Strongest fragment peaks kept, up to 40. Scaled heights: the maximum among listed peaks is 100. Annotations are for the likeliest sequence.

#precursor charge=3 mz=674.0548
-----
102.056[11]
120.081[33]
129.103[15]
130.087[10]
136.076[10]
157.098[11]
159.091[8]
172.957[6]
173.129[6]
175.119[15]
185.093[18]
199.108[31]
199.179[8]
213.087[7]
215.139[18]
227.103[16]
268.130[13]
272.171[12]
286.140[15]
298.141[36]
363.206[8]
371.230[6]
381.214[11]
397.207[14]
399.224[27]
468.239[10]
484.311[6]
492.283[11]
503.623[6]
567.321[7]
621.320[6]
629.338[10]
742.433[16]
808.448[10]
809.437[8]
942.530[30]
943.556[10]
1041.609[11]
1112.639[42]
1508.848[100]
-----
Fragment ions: 102.056 E immonium, 129.103 y1-H2O, 130.087 y1-NH3, 157.098 a2, 185.093 b2, 199.108 int PT, 215.139 int TL, 227.103 int PE, 268.130 b3-H2O, 286.140 b3, 298.141 int PEA, 363.206 y6-NH3^2+, 371.230 a4, 381.214 b4-H2O, 397.207 int PEAV, 399.224 b4, 492.283 y4, 629.338 y5, 742.433 y6, 809.437 b8, 942.530 y8, 1041.609 y9, 1112.639 y10, 1508.848 y14
Leading candidate: SPTLIPEAVAVSLLHTMLK (very high)
PTMs: none
Elemental formula: C92H158N22O26S
Calculated mass: 2019.1438 Da
Precursor mass error: -0.6 ppm
Matched intensity: 75%
Bonds covered: 11 of 18
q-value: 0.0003
Source protein: Armadillo/beta-catenin-like repeat (Tb10.61.2450, Q388H0)
Residues: 360-378
Protein's organism: Trypanosoma brucei
Observed mass: 2019.143 Da

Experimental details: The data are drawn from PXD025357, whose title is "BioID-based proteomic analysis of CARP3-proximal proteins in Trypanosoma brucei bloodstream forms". The sample under study is from Trypanosoma brucei. The sample: material: cells; time: bloodstream form. The proteins were cleaved with trypsin. Mass spectrometer used: Q Exactive. Multiply charged fragments may be listed at their singly charged m/z, since the data were charge-deconvoluted.